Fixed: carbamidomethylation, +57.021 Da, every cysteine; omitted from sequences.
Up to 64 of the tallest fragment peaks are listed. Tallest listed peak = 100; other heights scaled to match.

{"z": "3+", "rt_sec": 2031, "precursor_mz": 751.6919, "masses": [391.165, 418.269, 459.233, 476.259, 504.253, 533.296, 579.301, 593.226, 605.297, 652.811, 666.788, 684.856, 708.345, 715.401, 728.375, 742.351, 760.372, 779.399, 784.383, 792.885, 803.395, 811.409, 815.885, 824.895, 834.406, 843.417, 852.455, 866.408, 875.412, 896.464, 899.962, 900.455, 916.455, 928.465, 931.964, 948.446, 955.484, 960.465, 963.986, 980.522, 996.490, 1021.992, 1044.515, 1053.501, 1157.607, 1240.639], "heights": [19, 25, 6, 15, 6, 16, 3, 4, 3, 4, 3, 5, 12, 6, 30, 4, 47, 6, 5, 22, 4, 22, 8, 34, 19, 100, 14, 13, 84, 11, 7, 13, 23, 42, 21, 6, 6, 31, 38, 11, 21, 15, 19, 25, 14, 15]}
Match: FDAGLTESQM(ox)IQHM(ox)VDLASK (0.99)
PTMs: oxidation on M10 and oxidation on M14 | Calculated monoisotopic mass: 2252.0453 Da | Intensity explained: 73% | Neutral mass: 2252.054 Da | Order taken from the database: D2-A3, S8-Q9, M14-V15, L17-K20
Peak identities: y4 at 418.269, y5 at 533.296, y7 at 779.399, y8 at 916.455, y9 at 1044.515, y10 at 1157.607, y10++ at 579.301, y11++ at 652.811, y13++ at 760.372, y14++ at 824.895, y15++ at 875.412, y16++ at 931.964, y17++ at 960.465, y19++ at 1053.501, b4 at 391.165, b5 at 504.253, b6 at 605.297, y7-CH4SO at 715.401, y9-CH4SO at 980.522, y11-CH4SO at 1240.639, y12-NH3++ at 708.345, y13-CH4SO++ at 728.375, y14-H2O++ at 815.885, y15-CH4SO++ at 843.417, y15-H2O++ at 866.408, y16-CH4SO++ at 899.962, y17-CH4SO++ at 928.465

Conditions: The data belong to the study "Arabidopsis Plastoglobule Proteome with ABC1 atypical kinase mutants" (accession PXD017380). Sample source (organism): Arabidopsis thaliana. Proteolysis was carried out with trypsin. Instrument | Q Exactive.